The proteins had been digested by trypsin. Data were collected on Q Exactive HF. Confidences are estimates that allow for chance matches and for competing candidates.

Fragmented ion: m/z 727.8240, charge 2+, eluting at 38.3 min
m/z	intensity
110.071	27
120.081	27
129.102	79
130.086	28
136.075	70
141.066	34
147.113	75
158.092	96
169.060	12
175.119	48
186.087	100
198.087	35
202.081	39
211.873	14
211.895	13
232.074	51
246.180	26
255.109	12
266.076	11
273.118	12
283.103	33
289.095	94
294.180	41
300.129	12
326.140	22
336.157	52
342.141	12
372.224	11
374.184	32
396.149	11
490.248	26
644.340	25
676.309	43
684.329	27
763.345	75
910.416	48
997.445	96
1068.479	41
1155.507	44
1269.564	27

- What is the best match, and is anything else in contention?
  NANSASFSGEDEVK - 0.99

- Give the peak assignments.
  147.113	y1
246.180	y2
490.248	y4
676.309	y6
763.345	y7
910.416	y8
997.445	y9
1068.479	y10
1155.507	y11
1269.564	y12
186.087	b2
300.129	b3
129.102	y1-H2O
130.086	y1-NH3
169.060	b2-NH3
283.103	b3-NH3
158.092	a2
202.081	internal-NS
255.109	internal-ANS-H2O
273.118	internal-ANS
120.081	F immonium

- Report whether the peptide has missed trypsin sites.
  There are none.

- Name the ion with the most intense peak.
  m/z 186.087 corresponds to b2, i.e. the first 2 residues (NA), charge 1+.

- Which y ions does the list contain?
  y1, y2, y4, y6, y7, y8, y9, y10, y11 and y12.